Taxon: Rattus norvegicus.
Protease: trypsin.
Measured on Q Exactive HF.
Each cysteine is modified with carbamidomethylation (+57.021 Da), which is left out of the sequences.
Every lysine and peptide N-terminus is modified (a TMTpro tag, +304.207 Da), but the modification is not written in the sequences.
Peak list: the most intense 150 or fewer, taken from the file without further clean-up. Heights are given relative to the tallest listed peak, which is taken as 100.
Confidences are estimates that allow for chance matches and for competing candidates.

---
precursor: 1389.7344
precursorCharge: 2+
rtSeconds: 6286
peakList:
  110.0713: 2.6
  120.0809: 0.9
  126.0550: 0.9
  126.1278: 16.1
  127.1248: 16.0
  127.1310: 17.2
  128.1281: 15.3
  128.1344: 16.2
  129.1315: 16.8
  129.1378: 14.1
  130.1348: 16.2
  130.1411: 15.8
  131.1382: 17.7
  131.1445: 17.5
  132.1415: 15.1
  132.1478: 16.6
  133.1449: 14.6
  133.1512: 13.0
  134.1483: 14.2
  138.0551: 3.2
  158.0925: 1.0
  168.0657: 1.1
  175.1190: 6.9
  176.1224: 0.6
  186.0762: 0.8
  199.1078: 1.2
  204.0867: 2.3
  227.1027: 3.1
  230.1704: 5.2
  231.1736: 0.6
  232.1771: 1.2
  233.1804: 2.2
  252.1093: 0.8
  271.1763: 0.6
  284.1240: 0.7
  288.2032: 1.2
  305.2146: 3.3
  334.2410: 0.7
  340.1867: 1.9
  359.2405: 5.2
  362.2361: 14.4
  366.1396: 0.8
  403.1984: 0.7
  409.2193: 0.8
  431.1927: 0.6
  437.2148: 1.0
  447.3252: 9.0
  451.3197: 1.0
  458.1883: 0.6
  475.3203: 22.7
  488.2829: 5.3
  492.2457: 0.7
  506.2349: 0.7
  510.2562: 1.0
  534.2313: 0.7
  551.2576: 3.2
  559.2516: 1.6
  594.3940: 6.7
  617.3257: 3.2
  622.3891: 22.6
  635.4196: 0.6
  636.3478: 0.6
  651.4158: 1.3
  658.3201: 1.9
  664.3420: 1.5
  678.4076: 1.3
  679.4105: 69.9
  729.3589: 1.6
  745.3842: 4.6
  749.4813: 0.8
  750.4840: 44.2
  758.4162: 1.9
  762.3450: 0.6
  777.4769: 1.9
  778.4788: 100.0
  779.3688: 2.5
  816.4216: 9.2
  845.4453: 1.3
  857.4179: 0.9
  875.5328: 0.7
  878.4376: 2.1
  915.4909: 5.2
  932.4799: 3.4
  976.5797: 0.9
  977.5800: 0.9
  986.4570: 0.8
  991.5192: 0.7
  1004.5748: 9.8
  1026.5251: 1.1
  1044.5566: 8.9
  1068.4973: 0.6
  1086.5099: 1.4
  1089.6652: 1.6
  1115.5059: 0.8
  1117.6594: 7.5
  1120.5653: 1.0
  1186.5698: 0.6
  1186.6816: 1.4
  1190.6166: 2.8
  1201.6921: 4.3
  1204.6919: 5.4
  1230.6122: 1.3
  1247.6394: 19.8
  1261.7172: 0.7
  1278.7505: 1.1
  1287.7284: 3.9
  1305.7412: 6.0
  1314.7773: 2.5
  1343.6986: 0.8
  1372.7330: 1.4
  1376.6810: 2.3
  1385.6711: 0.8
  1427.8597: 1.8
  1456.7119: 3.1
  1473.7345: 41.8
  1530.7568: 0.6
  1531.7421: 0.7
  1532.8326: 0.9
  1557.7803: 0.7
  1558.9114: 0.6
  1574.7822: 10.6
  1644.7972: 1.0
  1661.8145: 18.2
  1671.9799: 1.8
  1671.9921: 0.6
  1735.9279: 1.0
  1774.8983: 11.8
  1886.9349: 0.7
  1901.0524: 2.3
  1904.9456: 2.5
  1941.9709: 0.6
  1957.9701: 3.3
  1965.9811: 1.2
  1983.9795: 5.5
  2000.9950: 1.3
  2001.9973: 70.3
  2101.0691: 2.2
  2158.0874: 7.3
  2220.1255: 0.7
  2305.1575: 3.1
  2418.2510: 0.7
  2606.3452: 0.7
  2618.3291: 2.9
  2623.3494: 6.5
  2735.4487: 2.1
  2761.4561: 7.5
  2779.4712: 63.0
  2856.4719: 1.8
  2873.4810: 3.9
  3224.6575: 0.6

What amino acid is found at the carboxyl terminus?
R, arginine.

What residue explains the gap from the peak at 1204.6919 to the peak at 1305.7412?
The separation is 101.0493, consistent with threonine (T) at residue mass 101.0477.

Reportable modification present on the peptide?
The answer is no.

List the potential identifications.
GLFGVPELSTPEGFQVAQEEALR
Certainty: 0.99

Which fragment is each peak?
| m/z | ion |
|---|---|
| 120.08 | imm. F |
| 126.13 | tag reporter |
| 127.12 | tag reporter |
| 127.13 | tag reporter |
| 128.13 | tag reporter |
| 128.13 | tag reporter |
| 129.13 | tag reporter |
| 129.14 | tag reporter |
| 130.13 | tag reporter |
| 130.14 | tag reporter |
| 131.14 | tag reporter |
| 131.14 | tag reporter |
| 132.14 | tag reporter |
| 132.15 | tag reporter |
| 133.14 | tag reporter |
| 133.15 | tag reporter |
| 134.15 | tag reporter |
| 158.09 | y1-NH3 |
| 175.12 | y1 |
| 176.12 | y1 iso1 |
| 199.11 | int(TP) |
| 227.10 | int(PE) |
| 271.18 | y2-NH3 |
| 284.12 | int(PEG) |
| 288.20 | y2 |
| 305.21 | tag ion |
| 334.24 | a1 |
| 340.19 | int(PEL) |
| 359.24 | y3 |
| 362.24 | b1 |
| 431.19 | int(PEGF) |
| 447.33 | a2 |
| 458.19 | int(AQEE) |
| 475.32 | b2 |
| 488.28 | y4 |
| 559.25 | int(PEGFQ) |
| 594.39 | a3 |
| 617.33 | y5 |
| 622.39 | b3 |
| 651.42 | a4 |
| 658.32 | int(PEGFQV) |
| 679.41 | b4 |
| 745.38 | y6 |
| 750.48 | a5 |
| 778.48 | b5 |
| 816.42 | y7 |
| 875.53 | b6 |
| 915.49 | y8 |
| 976.58 | a7 |
| 977.58 | a7 iso1 |
| 1004.57 | b7 |
| 1026.53 | y9-NH3 |
| 1089.67 | a8 |
| 1117.66 | b8 |
| 1186.68 | b9-H2O |
| 1190.62 | y10 |
| 1204.69 | b9 |
| 1230.61 | y11-NH3 |
| 1247.64 | y11 |
| 1287.73 | b10-H2O |
| 1305.74 | b10 |
| 1376.68 | y12 |
| 1456.71 | y13-NH3 |
| 1473.73 | y13 |
| 1574.78 | y14 |
| 1644.80 | y15-NH3 |
| 1661.81 | y15 |
| 1735.93 | b14 |
| 1774.90 | y16 |
| 1983.98 | y18-NH3 |
| 2001.00 | y18 |